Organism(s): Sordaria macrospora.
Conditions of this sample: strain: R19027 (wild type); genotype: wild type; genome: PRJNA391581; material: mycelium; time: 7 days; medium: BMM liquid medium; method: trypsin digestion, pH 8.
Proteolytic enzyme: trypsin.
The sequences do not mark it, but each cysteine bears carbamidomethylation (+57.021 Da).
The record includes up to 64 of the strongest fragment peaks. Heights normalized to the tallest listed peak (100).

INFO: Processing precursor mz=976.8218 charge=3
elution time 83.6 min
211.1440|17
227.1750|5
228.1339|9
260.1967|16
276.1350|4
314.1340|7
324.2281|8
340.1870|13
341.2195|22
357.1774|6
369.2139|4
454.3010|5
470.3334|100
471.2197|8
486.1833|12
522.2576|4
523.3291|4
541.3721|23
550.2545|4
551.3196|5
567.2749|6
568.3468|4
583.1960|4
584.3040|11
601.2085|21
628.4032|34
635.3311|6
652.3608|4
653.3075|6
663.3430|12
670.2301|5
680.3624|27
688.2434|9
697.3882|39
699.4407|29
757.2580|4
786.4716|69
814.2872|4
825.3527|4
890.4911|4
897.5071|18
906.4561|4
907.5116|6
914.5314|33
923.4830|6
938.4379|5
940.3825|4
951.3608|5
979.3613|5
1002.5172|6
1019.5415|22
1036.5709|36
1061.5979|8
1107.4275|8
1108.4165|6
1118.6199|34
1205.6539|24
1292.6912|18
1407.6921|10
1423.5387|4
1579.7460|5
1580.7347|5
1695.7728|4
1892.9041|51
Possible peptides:
#1 LLNLNEPLEPTDGDDSSGFQSASAPLLK, 0.99
PTMs: none; Elemental formula: C127H202N32O47; Intensity explained: 82%; Bonds covered: 18 of 27; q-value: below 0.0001
Peak assignments: 211.1440 is internal-PL, 227.1750 is b_2, 228.1339 is internal-LN, 260.1967 is y_2, 276.1350 is internal-FQ, 314.1340 is internal-PTD, 324.2281 is internal-PLL, 340.1870 is internal-EPL, 341.2195 is b_3, 357.1774 is internal-LNE, 369.2139 is internal-SAPL, 454.3010 is b_4, 470.3334 is y_4, 471.2197 is internal-NLNE, 486.1833 is internal-PTDGD, 541.3721 is y_5, 551.3196 is b_5-NH3, 568.3468 is b_5, 601.2085 is internal-PTDGDD, 628.4032 is y_6, 680.3624 is b_6-NH3, 697.3882 is b_6, 699.4407 is y_7, 786.4716 is y_8, 890.4911 is b_8-NH3, 897.5071 is y_9-NH3, 914.5314 is y_9, 938.4379 is y_19-NH3(2+), 1019.5415 is b_9-NH3, 1036.5709 is b_9, 1061.5979 is y_10, 1118.6199 is y_11, 1205.6539 is y_12, 1292.6912 is y_13, 1579.7460 is y_16, 1892.9041 is y_19